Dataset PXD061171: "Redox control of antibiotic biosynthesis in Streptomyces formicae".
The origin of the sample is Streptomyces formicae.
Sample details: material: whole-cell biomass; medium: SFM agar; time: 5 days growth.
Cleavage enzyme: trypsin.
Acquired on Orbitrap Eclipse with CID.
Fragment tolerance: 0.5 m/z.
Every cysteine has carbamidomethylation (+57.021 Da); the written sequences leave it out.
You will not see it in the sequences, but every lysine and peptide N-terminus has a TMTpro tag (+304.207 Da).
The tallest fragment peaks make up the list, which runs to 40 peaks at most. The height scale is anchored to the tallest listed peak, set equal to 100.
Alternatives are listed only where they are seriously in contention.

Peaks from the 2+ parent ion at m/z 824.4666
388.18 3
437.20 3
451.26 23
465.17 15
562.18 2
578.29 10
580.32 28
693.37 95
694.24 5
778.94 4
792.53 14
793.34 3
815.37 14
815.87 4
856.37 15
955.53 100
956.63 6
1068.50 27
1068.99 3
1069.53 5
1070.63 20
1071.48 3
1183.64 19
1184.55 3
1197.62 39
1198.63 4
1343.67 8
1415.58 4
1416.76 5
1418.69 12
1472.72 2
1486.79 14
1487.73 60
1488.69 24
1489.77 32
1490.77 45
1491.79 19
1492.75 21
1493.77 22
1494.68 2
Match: CIDYVIEK
Est. probability: 0.99
PTMs: only the fixed ones | Elemental formula: C62[13C]14H124N12[15N]4O21S | Monoisotopic mass: 1646.9199 Da | Mass error: -0.7 ppm | Bond coverage: 7 of 7 | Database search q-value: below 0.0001 | Protein: Phosphoserine aminotransferase (serC, A0A291QAX7) | Location: 364-371 | Protein's organism: Streptomyces formicae
Assignments: 437.20 a1 | 451.26 y1 | 465.17 b1 | 562.18 y2-H2O | 578.29 b2 | 580.32 y2 | 693.37 y3 | 694.24 y3 M+1 | 792.53 y4 | 793.34 y4 M+1 | 815.37 prec-H2O²⁺ | 856.37 b4 | 955.53 y5 | 956.63 y5 M+1 | 1068.50 b6 | 1070.63 y6 | 1071.48 y6 M+1 | 1183.64 y7 | 1184.55 y7 M+1 | 1197.62 b7 | 1198.63 b7 M+1